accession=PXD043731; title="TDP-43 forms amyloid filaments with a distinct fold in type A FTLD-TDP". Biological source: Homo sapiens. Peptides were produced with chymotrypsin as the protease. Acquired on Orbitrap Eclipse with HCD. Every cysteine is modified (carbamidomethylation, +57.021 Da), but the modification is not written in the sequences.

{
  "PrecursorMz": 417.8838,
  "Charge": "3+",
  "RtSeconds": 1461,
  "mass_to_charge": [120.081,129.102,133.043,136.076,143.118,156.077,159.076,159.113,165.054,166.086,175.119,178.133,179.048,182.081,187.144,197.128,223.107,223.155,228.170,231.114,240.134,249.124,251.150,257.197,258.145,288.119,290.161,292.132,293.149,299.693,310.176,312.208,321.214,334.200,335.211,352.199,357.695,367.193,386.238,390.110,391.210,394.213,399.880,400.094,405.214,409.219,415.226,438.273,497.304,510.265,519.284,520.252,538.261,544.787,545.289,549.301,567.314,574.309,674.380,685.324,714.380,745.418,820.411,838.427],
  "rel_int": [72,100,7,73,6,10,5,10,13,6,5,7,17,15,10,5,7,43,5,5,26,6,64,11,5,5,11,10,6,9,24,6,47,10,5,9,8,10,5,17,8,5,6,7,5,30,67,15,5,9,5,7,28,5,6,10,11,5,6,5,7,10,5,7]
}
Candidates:
- HLTGEFEKKY (confidence 0.99)
Modifications: none
Molecular formula: C58H86N14O17
Monoisotopic mass: 1250.6295 Da
Error: +0.0 ppm
Backbone bonds with an ion: 8 of 9
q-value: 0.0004
Explained peaks: imm F 120.081; imm Y 136.076; int(TG) 159.076; y1 182.081; a2 223.155; int(EK-H2O) 240.134; b2 251.150; int(KK) 257.197; int(EK) 258.145; int(TGE) 288.119; y2-NH3 293.149; y2 310.176; b3 352.199; y5 2+ 357.695; int(EKK) 386.238; b4-H2O 391.210; int(FEK) 405.214; b4 409.219; y3 438.273; a5 510.265; b5-H2O 520.252; b5 538.261; y4-H2O 549.301; y4 567.314; b6 685.324; y5 714.380